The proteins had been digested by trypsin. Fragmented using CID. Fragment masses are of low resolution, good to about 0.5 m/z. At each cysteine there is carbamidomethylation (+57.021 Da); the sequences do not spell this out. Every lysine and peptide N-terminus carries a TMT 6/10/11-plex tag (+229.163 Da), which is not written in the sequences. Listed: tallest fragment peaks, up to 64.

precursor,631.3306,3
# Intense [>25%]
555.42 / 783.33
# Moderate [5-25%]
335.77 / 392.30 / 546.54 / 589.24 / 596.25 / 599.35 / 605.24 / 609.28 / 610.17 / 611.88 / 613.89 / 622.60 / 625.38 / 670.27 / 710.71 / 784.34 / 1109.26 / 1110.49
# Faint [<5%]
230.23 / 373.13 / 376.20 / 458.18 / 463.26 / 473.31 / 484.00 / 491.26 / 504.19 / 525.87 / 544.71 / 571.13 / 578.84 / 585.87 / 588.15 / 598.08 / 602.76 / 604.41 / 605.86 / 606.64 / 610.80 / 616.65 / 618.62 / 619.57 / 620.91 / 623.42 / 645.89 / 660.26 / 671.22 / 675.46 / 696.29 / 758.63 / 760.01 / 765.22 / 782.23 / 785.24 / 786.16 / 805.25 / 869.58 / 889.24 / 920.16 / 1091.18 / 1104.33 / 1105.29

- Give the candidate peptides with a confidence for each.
  NQVVIPSCCNDK (99%)

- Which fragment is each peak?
  555.42	y7++ or b8-H2O++
783.33	b5
784.34	b5 isotope
392.30	b5++
546.54	y7-NH3++ or y7-H2O++
670.27	b4
625.38	p-H2O+++
611.88	y8++
1109.26	y7
605.24	y3
710.71	y10++
671.22	b4 isotope
376.20	y1
463.26	y5++
602.76	y8-H2O++
571.13	b3
588.15	y3-NH3